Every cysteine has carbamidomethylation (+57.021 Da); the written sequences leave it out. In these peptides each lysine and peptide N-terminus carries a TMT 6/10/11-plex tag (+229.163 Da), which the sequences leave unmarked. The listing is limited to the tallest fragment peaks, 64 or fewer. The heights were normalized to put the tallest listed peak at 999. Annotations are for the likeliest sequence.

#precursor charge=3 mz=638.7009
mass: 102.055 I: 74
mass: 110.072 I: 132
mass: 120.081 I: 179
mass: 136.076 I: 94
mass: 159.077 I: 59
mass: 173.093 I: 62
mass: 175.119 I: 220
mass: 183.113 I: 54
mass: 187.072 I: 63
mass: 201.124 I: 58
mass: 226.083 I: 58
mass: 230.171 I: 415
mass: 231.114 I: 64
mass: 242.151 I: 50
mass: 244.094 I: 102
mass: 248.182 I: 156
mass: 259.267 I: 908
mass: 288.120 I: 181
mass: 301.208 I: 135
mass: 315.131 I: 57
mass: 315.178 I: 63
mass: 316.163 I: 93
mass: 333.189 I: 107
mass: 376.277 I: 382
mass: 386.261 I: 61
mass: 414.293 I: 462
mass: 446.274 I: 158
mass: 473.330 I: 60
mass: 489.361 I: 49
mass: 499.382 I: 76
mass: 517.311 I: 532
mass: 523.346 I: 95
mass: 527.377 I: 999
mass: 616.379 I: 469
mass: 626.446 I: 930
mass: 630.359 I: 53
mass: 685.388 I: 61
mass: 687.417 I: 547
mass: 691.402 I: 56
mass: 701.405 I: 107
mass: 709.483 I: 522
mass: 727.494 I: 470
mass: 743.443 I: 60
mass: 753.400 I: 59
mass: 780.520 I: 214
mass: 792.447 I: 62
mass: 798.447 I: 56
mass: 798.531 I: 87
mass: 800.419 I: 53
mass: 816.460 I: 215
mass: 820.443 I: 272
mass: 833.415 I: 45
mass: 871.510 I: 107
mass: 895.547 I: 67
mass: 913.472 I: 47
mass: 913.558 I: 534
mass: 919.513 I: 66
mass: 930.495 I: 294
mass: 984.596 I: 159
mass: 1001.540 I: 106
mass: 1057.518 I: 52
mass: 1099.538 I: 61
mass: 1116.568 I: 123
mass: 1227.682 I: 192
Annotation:
y1 +R: 175.119
y3 +SA: 333.189
y4 +L: 446.274
y5 +A: 517.311
y6 +V: 616.379
y7 +A: 687.417
y8 +E: 816.460
y9 +N: 930.495
y10 +A: 1001.540
y11 +D: 1116.568
b1 +A: 301.208
b2 +L: 414.293
b3 +I: 527.377
b4 +V: 626.446
b5 +T: 727.494
b6 +A: 798.531
b7 +D: 913.558
b8 +A: 984.596
b10 +NE: 1227.682
y3-H2O: 315.178
y3-NH3: 316.163
y8-H2O: 798.447
y9-NH3: 913.472
y11-NH3: 1099.538
b5-H2O: 709.483
b6-H2O: 780.520
b7-H2O: 895.547
a3: 499.382
int(SA): 159.077
int(TA): 173.093
int(VT-H2O): 183.113
int(AD): 187.072
int(VT): 201.124
int(NE-H2O): 226.083
int(AVA): 242.151
int(NE): 244.094
int(TAD): 288.120
int(ANE): 315.131
E immonium: 102.055
whole tag: 230.171
Hits:
* ALIVTADANEAVALSAR (prob. 99%)
Mass error: +1.2 ppm
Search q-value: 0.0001
Protein: Large ribosomal subunit protein uL4 (rplD, P42921)
Species: Bacillus subtilis
Order taken from the database: S15-A16

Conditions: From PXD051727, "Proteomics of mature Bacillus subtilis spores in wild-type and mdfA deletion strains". Sample species: Bacillus subtilis PY79. Experimental condition: strain: PY79; material: mature spores; extract: high pH reversed-phase peptide fraction; fraction: 4. Peptides were produced with trypsin as the protease. The data come from Orbitrap Fusion.